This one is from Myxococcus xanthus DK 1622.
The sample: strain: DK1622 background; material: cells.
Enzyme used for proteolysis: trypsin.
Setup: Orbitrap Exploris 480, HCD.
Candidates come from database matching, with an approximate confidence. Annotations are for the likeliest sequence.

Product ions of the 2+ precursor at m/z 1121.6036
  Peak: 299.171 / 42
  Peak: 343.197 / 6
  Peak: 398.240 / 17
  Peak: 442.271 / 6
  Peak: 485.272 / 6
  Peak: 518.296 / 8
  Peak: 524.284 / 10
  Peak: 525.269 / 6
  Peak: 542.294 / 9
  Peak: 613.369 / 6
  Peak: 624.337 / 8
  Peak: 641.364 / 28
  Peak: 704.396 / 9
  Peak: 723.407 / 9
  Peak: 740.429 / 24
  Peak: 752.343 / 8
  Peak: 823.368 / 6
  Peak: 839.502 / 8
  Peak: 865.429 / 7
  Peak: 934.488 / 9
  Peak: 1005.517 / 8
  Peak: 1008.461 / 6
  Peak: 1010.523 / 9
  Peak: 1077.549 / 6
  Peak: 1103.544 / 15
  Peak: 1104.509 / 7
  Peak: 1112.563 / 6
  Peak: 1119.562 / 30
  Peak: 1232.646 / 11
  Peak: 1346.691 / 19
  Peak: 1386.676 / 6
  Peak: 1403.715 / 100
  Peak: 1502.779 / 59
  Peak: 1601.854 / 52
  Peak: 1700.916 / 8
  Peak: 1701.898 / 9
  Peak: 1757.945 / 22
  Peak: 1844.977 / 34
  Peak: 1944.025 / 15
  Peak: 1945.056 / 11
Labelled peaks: [(518.30, "y4"), (704.40, "y6 +SV"), (934.49, "y8 +TE"), (1005.52, "y9 +A"), (1119.56, "y10 +N"), (1232.65, "y11 +I"), (1346.69, "y12 +N"), (1403.72, "y13 +G"), (1502.78, "y14 +V"), (1601.85, "y15 +V"), (1700.92, "y16 +V"), (1757.95, "y17 +G"), (1844.98, "y18 +S"), (1944.03, "y19 +V"), (299.17, "b3 +NAI"), (398.24, "b4 +V"), (485.27, "b5 +S"), (542.29, "b6 +G"), (641.36, "b7 +V"), (740.43, "b8 +V"), (839.50, "b9 +V"), (1386.68, "y13-NH3"), (524.28, "b6-H2O"), (525.27, "b6-NH3"), (624.34, "b7-NH3"), (723.41, "b8-NH3"), (613.37, "a7"), (343.20, "VSGV internal")]
Candidates, best first:
1. NAIVSGVVVGNINATESVELTR, very high
Molecular formula: C95H164N28O34
Calculated monoisotopic mass: 2241.1965 Da
Precursor neutral mass: 2241.193 Da